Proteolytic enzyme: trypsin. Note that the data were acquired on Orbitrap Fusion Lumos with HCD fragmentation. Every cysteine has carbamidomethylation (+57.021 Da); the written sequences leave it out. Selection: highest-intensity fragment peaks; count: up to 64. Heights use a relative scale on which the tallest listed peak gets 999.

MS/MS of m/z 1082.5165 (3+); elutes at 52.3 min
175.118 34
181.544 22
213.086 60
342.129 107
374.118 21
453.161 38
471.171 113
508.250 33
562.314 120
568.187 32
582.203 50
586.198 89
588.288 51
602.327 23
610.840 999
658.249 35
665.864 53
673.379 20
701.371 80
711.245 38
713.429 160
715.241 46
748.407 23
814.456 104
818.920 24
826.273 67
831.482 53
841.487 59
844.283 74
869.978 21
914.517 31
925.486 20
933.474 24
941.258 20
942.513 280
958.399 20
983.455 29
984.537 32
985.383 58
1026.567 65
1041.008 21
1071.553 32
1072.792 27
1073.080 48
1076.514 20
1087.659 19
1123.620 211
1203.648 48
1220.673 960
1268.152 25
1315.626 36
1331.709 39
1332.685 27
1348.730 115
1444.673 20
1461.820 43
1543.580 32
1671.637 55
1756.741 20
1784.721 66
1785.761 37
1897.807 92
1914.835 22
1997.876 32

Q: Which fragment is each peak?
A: 175.12 (y1 +R), 713.43 (y6), 841.49 (y7 +Q), 1026.57 (y9 +GQ), 1123.62 (y10 +P), 562.31 (y10++), 1220.67 (y11 +P), 610.84 (y11++), 1348.73 (y12 +Q), 1461.82 (y13 +L), 984.54 (y17++), 1268.15 (y22++), 453.16 (b4), 582.20 (b5 +E), 711.25 (b6 +E), 826.27 (b7 +D), 1543.58 (b13), 1671.64 (b14 +Q), 1784.72 (b15 +L), 1897.81 (b16 +L), 1203.65 (y11-NH3), 602.33 (y11-NH3++), 1331.71 (y12-NH3), 665.86 (y12-H2O++), 1073.08 (y19-NH3++), 213.09 (a2), 1076.51 (prec-H2O+++), 342.13 (int. EPD), 374.12 (int. DEE), 471.17 (int. EPDE), 508.25 (int. PPGQQ), 586.20 (int. PDEED), 588.29 (int. PPHQQ), 701.37 (int. PPHQQL), 715.24 (int. PDEEDE)

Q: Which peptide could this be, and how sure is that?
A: [Gln->pyro-Glu]-QEPDEEDEEPPHQQLLQPPGQQPSQLLR - near certain, 99%

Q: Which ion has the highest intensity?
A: m/z 610.840 is labelled y11++, which refers to the last 11 residues (PPGQQPSQLLR), charge 2+.

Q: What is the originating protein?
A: Transcription factor SOX-11 (SOX11, P35716), residues 241 to 268.

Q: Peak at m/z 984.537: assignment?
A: m/z 984.537 is identified as y17++, representing the last 17 residues (HQQLLQPPGQQPSQLLR), charge 2+.